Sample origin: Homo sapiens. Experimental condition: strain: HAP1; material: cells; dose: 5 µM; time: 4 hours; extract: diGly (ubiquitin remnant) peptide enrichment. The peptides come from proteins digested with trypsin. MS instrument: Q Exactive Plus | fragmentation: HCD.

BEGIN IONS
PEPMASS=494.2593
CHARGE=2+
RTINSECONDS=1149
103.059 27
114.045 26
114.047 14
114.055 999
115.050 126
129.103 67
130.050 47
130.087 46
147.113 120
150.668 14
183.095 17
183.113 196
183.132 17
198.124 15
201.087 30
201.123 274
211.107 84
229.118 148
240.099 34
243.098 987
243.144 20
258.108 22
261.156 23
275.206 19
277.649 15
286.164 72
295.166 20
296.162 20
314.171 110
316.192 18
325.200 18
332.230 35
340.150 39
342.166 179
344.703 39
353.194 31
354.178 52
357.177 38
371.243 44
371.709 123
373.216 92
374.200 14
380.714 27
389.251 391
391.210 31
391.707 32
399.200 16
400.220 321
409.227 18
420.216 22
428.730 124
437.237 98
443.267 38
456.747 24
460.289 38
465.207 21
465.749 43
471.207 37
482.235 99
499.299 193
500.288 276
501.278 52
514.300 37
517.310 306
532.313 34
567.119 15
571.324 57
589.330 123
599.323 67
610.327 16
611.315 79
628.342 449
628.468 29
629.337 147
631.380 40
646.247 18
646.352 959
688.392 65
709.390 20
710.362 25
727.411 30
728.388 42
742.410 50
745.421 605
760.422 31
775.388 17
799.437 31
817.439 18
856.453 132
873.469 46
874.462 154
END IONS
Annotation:
  114.055 b1
  129.103 y1-H2O
  130.087 y1-NH3
  147.113 y1
  201.123 int. EV-CO
  211.107 int. EV-H2O
  229.118 int. EV
  240.099 int. EQ-H2O
  243.098 b2
  258.108 int. EQ
  314.171 a3
  342.166 b3
  357.177 int. VEQ
  371.243 y2-H2O
  373.216 y5 2+
  389.251 y2
  428.730 y6-H2O 2+
  471.207 b4
  499.299 y3-H2O
  500.288 y3-NH3
  517.310 y3
  628.342 y4-H2O
  646.352 y4
  727.411 y5-H2O
  728.388 y5-NH3
  745.421 y5
  856.453 y6-H2O
  874.462 y6
Hits: {"[+42.0106]-AEVEQK[+114.0429]K": "98%"}
Chemical formula: C41H70N12O16
Monoisotopic mass: 986.5033 Da
Precursor mass error: +0.8 ppm
Protein match: Small ribosomal subunit protein uS19 (RPS15, P62841)
Residues: 2-8